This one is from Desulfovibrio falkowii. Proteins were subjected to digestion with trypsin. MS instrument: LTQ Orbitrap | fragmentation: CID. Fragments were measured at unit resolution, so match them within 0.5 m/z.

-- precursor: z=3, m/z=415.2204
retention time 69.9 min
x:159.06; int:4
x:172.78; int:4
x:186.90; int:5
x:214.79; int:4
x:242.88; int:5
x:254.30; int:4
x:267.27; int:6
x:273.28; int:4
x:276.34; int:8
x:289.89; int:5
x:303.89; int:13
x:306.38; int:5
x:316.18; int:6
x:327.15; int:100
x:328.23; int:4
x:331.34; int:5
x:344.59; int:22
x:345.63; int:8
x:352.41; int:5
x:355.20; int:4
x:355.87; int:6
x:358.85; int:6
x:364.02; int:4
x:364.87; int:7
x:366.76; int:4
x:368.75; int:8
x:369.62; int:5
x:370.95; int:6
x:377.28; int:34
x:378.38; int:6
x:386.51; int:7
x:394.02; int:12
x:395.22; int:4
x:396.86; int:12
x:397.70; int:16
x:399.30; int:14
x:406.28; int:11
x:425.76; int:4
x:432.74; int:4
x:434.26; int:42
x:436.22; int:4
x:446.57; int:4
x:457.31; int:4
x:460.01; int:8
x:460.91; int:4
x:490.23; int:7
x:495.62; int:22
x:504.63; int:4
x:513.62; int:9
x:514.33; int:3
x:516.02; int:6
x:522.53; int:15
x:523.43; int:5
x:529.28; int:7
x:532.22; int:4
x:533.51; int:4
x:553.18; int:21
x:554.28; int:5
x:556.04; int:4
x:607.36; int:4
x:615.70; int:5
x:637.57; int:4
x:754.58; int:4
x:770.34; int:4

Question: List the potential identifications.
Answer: {"AKYPM(ox)FLTTR": 0.98}

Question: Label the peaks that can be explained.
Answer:
b7(2+) 434.26
y3 377.28
y8(2+) 522.53
b4 460.01
y4 490.23
y3 M+1 378.38
b4 M+1 460.91
b5 607.36

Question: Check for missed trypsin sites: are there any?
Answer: Yes: after K2 (1 in all).